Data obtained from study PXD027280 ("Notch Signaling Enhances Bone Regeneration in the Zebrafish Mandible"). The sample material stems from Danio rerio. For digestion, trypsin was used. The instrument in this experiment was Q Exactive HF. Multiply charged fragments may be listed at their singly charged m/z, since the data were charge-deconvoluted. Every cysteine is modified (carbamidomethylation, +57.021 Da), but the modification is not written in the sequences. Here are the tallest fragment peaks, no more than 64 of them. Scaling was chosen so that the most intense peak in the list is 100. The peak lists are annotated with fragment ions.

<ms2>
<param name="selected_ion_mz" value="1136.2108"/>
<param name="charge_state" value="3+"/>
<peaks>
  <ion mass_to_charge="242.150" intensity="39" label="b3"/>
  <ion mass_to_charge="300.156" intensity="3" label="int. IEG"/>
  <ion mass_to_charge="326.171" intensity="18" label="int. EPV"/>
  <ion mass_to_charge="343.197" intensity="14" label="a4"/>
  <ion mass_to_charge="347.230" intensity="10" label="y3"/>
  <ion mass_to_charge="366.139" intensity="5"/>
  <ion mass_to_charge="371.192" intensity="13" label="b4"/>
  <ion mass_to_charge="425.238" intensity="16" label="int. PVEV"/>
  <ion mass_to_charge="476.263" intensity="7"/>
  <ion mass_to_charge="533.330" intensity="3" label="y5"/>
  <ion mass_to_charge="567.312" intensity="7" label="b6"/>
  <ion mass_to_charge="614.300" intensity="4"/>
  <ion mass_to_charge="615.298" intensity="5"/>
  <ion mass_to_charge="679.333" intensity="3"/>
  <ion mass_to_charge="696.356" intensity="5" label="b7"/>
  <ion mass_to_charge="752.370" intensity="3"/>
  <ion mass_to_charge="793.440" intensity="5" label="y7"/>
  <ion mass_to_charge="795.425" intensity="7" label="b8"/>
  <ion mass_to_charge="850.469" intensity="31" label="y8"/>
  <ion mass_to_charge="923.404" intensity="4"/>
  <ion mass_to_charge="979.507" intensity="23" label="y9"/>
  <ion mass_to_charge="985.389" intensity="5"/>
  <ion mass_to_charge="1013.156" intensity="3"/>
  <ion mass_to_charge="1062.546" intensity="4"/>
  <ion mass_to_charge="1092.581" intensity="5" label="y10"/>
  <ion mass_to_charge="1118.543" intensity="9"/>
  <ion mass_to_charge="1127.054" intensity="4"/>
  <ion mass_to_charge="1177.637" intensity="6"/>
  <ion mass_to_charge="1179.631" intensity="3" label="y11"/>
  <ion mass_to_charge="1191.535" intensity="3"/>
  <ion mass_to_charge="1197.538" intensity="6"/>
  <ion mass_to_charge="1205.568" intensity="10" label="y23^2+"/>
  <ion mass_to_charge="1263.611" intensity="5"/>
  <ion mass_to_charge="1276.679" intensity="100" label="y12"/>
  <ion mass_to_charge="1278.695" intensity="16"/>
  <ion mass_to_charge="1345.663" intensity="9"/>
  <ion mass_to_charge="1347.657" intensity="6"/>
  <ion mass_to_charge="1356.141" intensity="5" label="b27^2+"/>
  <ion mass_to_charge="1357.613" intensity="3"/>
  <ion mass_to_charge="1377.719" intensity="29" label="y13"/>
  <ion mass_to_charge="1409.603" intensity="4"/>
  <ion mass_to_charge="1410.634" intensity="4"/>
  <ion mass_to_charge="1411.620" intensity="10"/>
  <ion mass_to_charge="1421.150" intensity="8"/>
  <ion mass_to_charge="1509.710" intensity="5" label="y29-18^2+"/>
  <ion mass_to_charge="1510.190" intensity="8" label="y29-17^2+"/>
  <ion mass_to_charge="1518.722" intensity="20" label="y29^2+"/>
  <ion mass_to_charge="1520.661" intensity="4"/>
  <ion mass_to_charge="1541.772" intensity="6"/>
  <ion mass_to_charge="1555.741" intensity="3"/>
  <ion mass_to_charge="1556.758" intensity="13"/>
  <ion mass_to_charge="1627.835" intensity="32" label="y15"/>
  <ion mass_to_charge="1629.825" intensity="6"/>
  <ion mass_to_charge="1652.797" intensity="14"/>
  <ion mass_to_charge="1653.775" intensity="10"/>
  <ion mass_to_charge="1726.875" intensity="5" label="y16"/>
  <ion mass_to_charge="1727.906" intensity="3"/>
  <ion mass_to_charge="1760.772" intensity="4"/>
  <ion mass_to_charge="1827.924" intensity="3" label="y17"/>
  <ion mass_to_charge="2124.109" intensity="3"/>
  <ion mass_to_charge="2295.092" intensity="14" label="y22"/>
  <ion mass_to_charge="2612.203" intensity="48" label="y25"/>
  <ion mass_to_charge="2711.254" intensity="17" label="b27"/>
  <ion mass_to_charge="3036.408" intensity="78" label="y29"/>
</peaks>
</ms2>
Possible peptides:
1) GLAEPVEVSDN(+0.98)GDGTHTVSYTPSIEGPYSVSIK (prob. 0.75)
Observed mass: 3405.611 Da